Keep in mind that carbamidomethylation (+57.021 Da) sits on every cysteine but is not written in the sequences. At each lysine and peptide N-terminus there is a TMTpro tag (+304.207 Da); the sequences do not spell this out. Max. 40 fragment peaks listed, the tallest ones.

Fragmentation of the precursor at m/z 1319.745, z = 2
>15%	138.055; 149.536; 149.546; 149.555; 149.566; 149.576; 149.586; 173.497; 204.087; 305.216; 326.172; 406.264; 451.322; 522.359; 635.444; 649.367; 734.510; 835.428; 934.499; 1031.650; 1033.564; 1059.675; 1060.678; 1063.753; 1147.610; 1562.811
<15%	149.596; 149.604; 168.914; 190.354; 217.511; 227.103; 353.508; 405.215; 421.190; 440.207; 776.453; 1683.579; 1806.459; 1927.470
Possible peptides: {"TWGADVVNMTTVPEVVLAK": "secure"}
Modifications: only the fixed ones; Molecular formula: C107[13C]14H198N24[15N]4O34S; Explained intensity: 46%; Cleavages seen: 11 of 18; Measured neutral mass: 2637.475 Da; Residues the ladder does not order: W2-G3, A4-D5, M9-V12, P13-V15
Interpreted peaks: 305.216 (whole tag), 326.172 (VPE internal), 406.264 (b1), 451.322 (y1), 522.359 (y2), 635.444 (y3), 649.367 (b3), 734.510 (y4), 835.428 (b5), 934.499 (b6), 1033.564 (b7), 1059.675 (y7), 1060.678 (y7 isotope), 1147.610 (b8)

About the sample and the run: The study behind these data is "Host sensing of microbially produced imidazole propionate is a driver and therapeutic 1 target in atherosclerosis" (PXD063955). Derived from Mus musculus. Proteolytic enzyme: trypsin. The instrument was Orbitrap Fusion, and the fragmentation method was HCD.